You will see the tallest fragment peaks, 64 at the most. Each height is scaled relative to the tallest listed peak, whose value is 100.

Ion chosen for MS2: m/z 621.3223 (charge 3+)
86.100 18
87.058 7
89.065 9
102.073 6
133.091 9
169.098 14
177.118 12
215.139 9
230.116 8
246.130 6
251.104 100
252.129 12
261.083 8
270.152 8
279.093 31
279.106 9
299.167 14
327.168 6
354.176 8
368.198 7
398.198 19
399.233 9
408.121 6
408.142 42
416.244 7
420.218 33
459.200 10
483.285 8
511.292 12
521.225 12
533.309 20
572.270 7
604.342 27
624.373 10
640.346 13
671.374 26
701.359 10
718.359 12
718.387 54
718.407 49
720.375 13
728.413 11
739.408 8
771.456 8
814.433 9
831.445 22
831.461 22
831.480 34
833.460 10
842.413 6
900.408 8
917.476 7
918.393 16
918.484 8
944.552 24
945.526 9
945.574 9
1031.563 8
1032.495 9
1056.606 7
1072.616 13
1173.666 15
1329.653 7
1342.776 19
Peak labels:
ion	m/z
int(PA)	169.098
a2	251.104
b2-H2O	261.083
b2	279.093
int(LNA)	299.167
b3	408.142
y7(2+)	416.244
y3	420.218
int(NALC[Carbamidomethyl])	459.200
b4	521.225
y4	533.309
y5	604.342
int(PATQLL)	624.373
y12(2+)	671.374
y6-NH3	701.359
y6	718.387
y7-NH3	814.433
y7	831.480
b8-H2O	900.408
y8	944.552
y9	1072.616
y10	1173.666
b12	1329.653
Best match: DYELPATQLLNALC[Carbamidomethyl]LK (prob. 0.99)
Mods: carbamidomethylation on C14
Molecular formula: C83H136N20O26S
Precursor error: -11.0 ppm
Matched intensity: 53%
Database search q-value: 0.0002
Protein match: DNA translocase FtsK (F7218_01270, A0A7K1NYN7)
Position in protein: 378-393
Species: Helicobacter pylori
Precursor neutral mass: 1860.945 Da
Order not shown by the fragments: D1-Y2, P5-A6, C14-K16

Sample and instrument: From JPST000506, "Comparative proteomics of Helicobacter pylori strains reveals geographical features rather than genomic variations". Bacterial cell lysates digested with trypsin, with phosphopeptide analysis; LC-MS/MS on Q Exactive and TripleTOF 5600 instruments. Sample conditions: organism: Helicobacter pylori. Proteins were proteolysed with trypsin.